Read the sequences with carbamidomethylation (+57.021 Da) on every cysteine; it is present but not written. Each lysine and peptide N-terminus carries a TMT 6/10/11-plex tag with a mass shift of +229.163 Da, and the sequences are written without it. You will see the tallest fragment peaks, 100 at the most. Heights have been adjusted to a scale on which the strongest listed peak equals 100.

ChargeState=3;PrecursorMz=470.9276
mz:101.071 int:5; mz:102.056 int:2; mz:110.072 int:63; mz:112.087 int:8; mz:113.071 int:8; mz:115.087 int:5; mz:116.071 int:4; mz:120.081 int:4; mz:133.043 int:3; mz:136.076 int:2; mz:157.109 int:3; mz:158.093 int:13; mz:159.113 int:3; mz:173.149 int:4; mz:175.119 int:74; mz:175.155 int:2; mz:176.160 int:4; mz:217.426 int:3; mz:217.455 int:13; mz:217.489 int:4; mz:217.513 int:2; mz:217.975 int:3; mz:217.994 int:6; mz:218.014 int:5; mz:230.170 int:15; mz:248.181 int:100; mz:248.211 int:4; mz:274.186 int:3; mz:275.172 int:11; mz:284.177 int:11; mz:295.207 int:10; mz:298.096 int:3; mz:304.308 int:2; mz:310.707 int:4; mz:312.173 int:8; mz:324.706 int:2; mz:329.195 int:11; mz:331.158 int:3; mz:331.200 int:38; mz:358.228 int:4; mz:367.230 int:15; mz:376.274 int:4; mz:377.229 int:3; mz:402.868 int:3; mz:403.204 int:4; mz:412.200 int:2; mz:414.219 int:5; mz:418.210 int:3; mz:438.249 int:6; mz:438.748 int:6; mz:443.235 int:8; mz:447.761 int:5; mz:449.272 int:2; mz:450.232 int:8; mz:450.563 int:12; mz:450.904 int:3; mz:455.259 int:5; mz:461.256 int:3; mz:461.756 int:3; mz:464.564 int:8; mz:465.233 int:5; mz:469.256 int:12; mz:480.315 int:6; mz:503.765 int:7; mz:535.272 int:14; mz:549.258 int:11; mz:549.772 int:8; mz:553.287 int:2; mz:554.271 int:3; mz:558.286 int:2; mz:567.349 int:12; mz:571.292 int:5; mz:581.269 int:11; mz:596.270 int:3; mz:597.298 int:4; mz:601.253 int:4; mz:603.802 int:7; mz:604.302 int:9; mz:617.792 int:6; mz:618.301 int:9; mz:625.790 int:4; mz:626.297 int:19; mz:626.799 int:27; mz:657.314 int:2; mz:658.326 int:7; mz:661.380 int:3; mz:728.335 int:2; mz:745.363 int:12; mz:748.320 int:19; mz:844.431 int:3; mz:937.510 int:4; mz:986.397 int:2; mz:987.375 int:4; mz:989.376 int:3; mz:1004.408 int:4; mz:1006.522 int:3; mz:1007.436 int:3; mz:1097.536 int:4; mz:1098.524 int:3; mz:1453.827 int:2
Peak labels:
175.119 y1
110.072 immonium H
367.230 b1
230.170 tag ion
158.093 y1-NH3
745.363 y7
567.349 b3
275.172 b3-H2O++
329.195 y3
284.177 b3++
112.087 immonium R-NH3
443.235 y4
658.326 y6
480.315 b2
101.071 immonium Q
571.292 y5
157.109 y1-H2O
844.431 y8
377.229 b5++
554.271 y5-NH3
324.706 b4-H2O++
728.335 y7-NH3
Proposed peptide: HLSVSSQNPGR, 99%
PTMs: only the fixed ones; Mass error: +2.2 ppm; Intensity explained: 34%; Bond coverage: 9 of 10; Species: Rattus norvegicus; Neutral mass: 1409.761 Da; Residues the ladder does not order: P9-G10

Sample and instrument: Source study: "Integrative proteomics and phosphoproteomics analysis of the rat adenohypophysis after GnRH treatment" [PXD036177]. The material is from Rattus norvegicus. Conditions of this sample: material: adenohypophysis; multiplexed conditions: negative control and GnRH (gonadorelin) treated. Peptides were generated by digestion with trypsin. Instrument and fragmentation method: Q Exactive HF, HCD.